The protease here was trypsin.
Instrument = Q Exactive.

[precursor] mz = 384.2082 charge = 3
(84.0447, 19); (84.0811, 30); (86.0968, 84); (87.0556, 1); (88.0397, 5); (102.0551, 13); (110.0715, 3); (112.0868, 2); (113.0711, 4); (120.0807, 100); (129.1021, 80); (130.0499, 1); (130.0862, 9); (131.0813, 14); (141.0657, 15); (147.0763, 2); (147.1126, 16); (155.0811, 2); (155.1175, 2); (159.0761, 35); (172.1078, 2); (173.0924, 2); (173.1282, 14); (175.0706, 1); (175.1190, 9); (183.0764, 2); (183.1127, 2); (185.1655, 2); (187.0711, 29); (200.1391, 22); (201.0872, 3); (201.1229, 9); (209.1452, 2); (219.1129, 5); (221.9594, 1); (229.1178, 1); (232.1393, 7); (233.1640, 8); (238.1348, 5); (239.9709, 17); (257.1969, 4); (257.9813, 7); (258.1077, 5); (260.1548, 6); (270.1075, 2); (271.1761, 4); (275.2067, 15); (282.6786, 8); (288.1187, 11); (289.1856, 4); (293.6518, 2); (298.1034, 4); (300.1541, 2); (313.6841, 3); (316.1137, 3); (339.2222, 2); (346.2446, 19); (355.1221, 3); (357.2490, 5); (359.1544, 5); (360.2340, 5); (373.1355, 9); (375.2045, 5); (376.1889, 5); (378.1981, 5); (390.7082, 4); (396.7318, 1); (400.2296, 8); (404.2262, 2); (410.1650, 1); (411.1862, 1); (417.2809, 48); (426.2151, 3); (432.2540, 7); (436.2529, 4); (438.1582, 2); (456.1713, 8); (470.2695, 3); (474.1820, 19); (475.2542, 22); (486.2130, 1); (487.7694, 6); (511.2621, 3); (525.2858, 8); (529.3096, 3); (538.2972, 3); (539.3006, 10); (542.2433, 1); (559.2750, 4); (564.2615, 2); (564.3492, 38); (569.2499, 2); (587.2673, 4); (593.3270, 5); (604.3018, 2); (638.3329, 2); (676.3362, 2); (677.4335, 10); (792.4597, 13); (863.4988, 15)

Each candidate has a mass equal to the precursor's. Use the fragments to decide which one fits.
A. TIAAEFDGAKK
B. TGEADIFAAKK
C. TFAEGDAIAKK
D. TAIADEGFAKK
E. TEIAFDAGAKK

The answer is B, TGEADIFAAKK. Matched ions (b and y): 4 for A, 19 for B, 4 for C, 5 for D and 5 for E.

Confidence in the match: very high
Marked peaks: 84.0447: immonium E-H2O; 84.0811: immonium K-NH3; 86.0968: immonium L/I; 88.0397: immonium D; 102.0551: immonium E; 120.0807: immonium F; 129.1021: y1-H2O; 130.0862: y1-NH3; 131.0813: a2; 141.0657: b2-H2O; 147.1126: y1; 159.0761: b2; 173.0924: internal-EA-CO; 183.0764: internal-EA-H2O; 187.0711: internal-GE; 200.1391: internal-AK; 201.0872: internal-EA; 201.1229: internal-DI-CO; 209.1452: y4^2+; 219.1129: internal-FA; 229.1178: internal-DI; 257.1969: y2-H2O; 258.1077: internal-GEA; 270.1075: b3-H2O; 271.1761: internal-AAK; 275.2067: y2; 282.6786: y5^2+; 288.1187: b3; 298.1034: internal-EAD-H2O; 300.1541: internal-ADI; 316.1137: internal-EAD; 339.2222: y6^2+; 346.2446: y3; 359.1544: b4; 373.1355: internal-GEAD; 376.1889: internal-DIF; 396.7318: y7^2+; 417.2809: y4; 432.2540: y8^2+; 456.1713: b5-H2O; 474.1820: b5; 487.7694: y9-H2O^2+; 525.2858: y10^2+; 559.2750: a6; 564.3492: y5; 569.2499: b6-H2O; 587.2673: b6; 677.4335: y6; 792.4597: y7; 863.4988: y8
Probable second peptide in the scan: RKDFEDKGR/3 at m/z 384.20, with 175.1190: y1; 232.1393: y2; 360.2340: y3; 400.2296: b3; 604.3018: y5; 676.3362: b5